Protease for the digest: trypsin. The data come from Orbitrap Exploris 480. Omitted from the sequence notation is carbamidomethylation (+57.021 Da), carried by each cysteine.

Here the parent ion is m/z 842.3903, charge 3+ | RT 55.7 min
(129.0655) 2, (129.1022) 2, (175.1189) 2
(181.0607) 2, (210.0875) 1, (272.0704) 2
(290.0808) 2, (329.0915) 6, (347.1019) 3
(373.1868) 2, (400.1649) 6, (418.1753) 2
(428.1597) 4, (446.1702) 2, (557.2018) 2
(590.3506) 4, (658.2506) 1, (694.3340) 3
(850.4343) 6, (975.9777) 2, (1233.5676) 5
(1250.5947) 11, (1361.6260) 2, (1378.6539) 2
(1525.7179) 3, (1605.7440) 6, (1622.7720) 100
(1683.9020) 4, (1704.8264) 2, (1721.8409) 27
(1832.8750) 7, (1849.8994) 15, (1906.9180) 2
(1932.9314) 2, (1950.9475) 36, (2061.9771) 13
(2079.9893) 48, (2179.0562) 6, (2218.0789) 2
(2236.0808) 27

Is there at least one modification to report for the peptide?
No reportable modification.

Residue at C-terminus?
R (arginine).

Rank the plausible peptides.
* ECGVETQVPFQPTSDRPVYCR (high)

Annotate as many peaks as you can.
175.1189 y(1); 272.0704 b(2)-H2O; 290.0808 b(2); 329.0915 b(3)-H2O; 347.1019 b(3); 373.1868 int. PFQ; 418.1753 a(4); 428.1597 b(4)-H2O; 446.1702 b(4); 557.2018 b(5)-H2O; 658.2506 b(6)-H2O; 694.3340 y(5); 850.4343 y(6); 975.9777 y(16)^2; 1233.5676 y(10)-NH3; 1250.5947 y(10); 1361.6260 y(11)-NH3; 1378.6539 y(11); 1525.7179 y(12); 1605.7440 y(13)-NH3; 1622.7720 y(13); 1704.8264 y(14)-NH3; 1721.8409 y(14); 1832.8750 y(15)-NH3; 1849.8994 y(15); 1932.9314 y(16)-H2O; 1950.9475 y(16); 2061.9771 y(17)-H2O; 2079.9893 y(17); 2179.0562 y(18); 2218.0789 y(19)-H2O; 2236.0808 y(19)

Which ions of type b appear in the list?
b2, b3 and b4.